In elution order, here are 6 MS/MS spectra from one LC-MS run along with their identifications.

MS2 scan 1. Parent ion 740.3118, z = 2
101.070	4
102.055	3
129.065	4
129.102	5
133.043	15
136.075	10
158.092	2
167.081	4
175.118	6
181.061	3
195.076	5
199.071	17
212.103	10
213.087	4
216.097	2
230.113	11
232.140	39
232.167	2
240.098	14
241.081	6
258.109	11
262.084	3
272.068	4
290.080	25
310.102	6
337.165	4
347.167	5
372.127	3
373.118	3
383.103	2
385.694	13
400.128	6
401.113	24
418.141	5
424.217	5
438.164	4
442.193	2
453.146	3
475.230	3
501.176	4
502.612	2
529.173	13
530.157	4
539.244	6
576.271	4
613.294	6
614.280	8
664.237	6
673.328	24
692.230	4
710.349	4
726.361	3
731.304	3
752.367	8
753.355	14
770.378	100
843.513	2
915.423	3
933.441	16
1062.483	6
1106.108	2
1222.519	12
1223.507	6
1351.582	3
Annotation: 175.12 y1; 232.14 y2; 347.17 y3; 475.23 y4; 576.27 y5; 673.33 y6; 337.17 y6^2+; 770.38 y7; 385.69 y7^2+; 933.44 y8; 1062.48 y9; 1222.52 y10; 1351.58 y11; 258.11 b2; 418.14 b3; 158.09 y1-17; 752.37 y7-18; 753.36 y7-17; 915.42 y8-18; 240.10 b2-18; 241.08 b2-17; 400.13 b3-18; 401.11 b3-17; 529.17 b4-18; 530.16 b4-17; 692.23 b5-18; 101.07 a1; 230.11 a2; 731.30 p-18^2+; 262.08 internal-EC(cam)-28; 272.07 internal-EC(cam)-18; 290.08 internal-EC(cam); 424.22 internal-PPTQ; 442.19 internal-PTQD; 453.15 internal-C(cam)EY; 539.24 internal-PPTQD; 102.06 immonium E; 133.04 immonium C(cam); 136.08 immonium Y
Interpretation: QEC(cam)EYPPTQDGR
Reliability: confident, 99%

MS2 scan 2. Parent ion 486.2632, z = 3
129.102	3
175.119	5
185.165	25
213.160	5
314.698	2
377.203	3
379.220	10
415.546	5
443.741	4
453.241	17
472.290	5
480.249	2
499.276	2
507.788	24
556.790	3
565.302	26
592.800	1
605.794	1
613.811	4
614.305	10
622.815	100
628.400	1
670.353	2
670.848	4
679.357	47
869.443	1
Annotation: 175.12 y1; 472.29 y4; 314.70 y5^2+; 379.22 y6^2+; 443.74 y7^2+; 507.79 y8^2+; 565.30 y9^2+; 377.20 y9^3+; 622.82 y10^2+; 415.55 y10^3+; 679.36 y11^2+; 453.24 y11^3+; 213.16 b2; 869.44 y7-17; 499.28 y8-17^2+; 556.79 y9-17^2+; 613.81 y10-18^2+; 614.31 y10-17^2+; 670.35 y11-18^2+; 670.85 y11-17^2+; 185.17 a2
Interpretation: VLDDKEERPSLR
Reliability: confident, 99%

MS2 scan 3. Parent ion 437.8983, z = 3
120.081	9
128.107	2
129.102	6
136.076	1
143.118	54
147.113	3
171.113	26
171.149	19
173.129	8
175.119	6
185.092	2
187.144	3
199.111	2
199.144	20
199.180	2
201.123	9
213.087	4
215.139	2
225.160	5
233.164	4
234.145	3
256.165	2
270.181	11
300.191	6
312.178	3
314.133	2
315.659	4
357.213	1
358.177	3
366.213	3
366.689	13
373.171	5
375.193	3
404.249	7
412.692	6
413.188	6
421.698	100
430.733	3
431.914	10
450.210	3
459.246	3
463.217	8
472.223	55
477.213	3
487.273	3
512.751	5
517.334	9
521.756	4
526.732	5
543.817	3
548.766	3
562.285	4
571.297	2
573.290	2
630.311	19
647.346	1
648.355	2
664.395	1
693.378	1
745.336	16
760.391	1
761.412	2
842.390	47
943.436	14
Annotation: 175.12 y1; 312.18 y2; 459.25 y3; 573.29 y4; 630.31 y5; 315.66 y5^2+; 745.34 y6; 373.17 y6^2+; 842.39 y7; 421.70 y7^2+; 943.44 y8; 472.22 y8^2+; 521.76 y9^2+; 171.11 b2; 270.18 b3; 412.69 y7-18^2+; 413.19 y7-17^2+; 463.22 y8-18^2+; 512.75 y9-18^2+; 562.29 y10-18^2+; 143.12 a2; 171.15 internal-VV-28; 173.13 internal-VT-28; 185.09 internal-PD-28; 199.14 internal-VV; 201.12 internal-VT; 213.09 internal-PD; 300.19 internal-VVT; 314.13 internal-TPD; 120.08 immonium F
Interpretation: GIVVTPDGNFHR
Reliability: confident, 99%

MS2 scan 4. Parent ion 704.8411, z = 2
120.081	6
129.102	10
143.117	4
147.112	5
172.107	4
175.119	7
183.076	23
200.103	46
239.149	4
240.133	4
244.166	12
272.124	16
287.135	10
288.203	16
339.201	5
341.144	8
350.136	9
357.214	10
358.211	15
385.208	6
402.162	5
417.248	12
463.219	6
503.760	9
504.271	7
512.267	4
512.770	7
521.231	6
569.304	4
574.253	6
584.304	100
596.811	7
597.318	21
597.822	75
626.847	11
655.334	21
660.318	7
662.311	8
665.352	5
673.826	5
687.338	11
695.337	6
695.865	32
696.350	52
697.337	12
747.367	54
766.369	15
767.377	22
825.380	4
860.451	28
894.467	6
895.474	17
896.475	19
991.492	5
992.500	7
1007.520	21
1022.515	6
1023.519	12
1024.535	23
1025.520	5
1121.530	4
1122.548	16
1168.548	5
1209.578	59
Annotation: 147.11 y1; 244.17 y2; 358.21 y3; 584.30 y5; 747.37 y6; 860.45 y7; 1007.52 y8; 1122.55 y9; 1209.58 y10; 200.10 b2; 287.14 b3; 402.16 b4; 662.31 b6; 825.38 b7; 129.10 y1-18; 660.32 y11-18^2+; 183.08 b2-17; 172.11 a2; 341.14 internal-PEN; 350.14 internal-SDF; 463.22 internal-SDFL; 120.08 immonium F
Interpretation: AQSDFLYPENPK
Reliability: confident, 99%

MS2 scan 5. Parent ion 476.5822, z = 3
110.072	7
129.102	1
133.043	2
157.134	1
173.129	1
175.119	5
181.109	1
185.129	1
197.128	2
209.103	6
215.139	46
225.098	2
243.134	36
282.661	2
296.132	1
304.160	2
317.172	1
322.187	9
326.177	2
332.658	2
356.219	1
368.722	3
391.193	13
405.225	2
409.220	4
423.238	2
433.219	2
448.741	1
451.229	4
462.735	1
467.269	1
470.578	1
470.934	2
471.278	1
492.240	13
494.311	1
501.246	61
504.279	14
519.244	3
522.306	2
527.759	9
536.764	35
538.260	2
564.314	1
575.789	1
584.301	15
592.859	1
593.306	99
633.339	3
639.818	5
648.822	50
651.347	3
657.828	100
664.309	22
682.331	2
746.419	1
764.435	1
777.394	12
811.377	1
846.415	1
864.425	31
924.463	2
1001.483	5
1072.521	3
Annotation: 175.12 y1; 304.16 y2; 391.19 y3; 504.28 y4; 664.31 y5; 332.66 y5^2+; 777.39 y6; 864.43 y7; 1001.48 y8; 501.25 y8^2+; 1072.52 y9; 536.76 y9^2+; 593.31 y10^2+; 657.83 y11^2+; 243.13 b2; 356.22 b3; 564.31 b5; 282.66 b5^2+; 651.35 b6; 326.18 b6^2+; 764.44 b7; 924.46 b8; 462.74 b8^2+; 846.42 y7-18; 492.24 y8-18^2+; 527.76 y9-18^2+; 584.30 y10-18^2+; 648.82 y11-18^2+; 633.34 b6-18; 317.17 b6-18^2+; 746.42 b7-18; 215.14 a2; 470.58 p-18^3+; 157.13 internal-IA-28; 181.11 internal-AH-28; 185.13 internal-IA; 209.10 internal-AH; 225.10 internal-HS; 322.19 internal-IAH; 409.22 internal-IAHS; 451.23 internal-EIAH; 110.07 immonium H; 133.04 immonium C(cam)
Interpretation: IEIAHSLC(cam)LSER
Reliability: confident, 99%

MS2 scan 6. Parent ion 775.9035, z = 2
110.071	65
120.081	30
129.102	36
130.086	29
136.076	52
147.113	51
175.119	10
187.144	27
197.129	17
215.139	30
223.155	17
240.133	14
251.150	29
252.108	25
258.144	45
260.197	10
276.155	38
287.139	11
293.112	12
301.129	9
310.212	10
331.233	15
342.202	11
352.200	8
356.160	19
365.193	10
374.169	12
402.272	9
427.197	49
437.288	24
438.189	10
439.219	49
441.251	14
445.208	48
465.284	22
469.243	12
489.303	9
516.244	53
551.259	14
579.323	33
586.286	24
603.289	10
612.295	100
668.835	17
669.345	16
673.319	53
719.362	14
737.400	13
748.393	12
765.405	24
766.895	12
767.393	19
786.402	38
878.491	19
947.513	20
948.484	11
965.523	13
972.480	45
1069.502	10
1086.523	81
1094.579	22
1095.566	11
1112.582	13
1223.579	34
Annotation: 147.11 y1; 276.16 y2; 439.22 y3; 586.29 y4; 673.32 y5; 786.40 y6; 972.48 y7; 1086.52 y8; 1223.58 y9; 612.30 y9^2+; 668.84 y10^2+; 719.36 y11^2+; 215.14 b2; 465.28 b4; 579.32 b5; 765.41 b6; 878.49 b7; 965.52 b8; 1112.58 b9; 129.10 y1-18; 130.09 y1-17; 258.14 y2-18; 1069.50 y8-17; 603.29 y9-18^2+; 197.13 b2-18; 310.21 b3-18; 947.51 b8-18; 948.48 b8-17; 1094.58 b9-18; 1095.57 b9-17; 187.14 a2; 437.29 a4; 766.90 p-18^2+; 767.39 p-17^2+; 223.16 internal-LH-28; 251.15 internal-LH; 252.11 internal-HN; 293.11 internal-YE; 301.13 internal-NW; 352.20 internal-TLH; 365.19 internal-LHN; 438.19 internal-HNW; 110.07 immonium H; 120.08 immonium F; 136.08 immonium Y
Interpretation: LTLHNWLSFYEK
Reliability: confident, 99%

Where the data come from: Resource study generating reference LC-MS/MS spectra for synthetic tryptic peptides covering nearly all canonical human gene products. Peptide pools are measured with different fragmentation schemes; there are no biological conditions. Conditions of this sample: run type: standard. Precursor fragmentation: HCD. Source: synthetic peptides.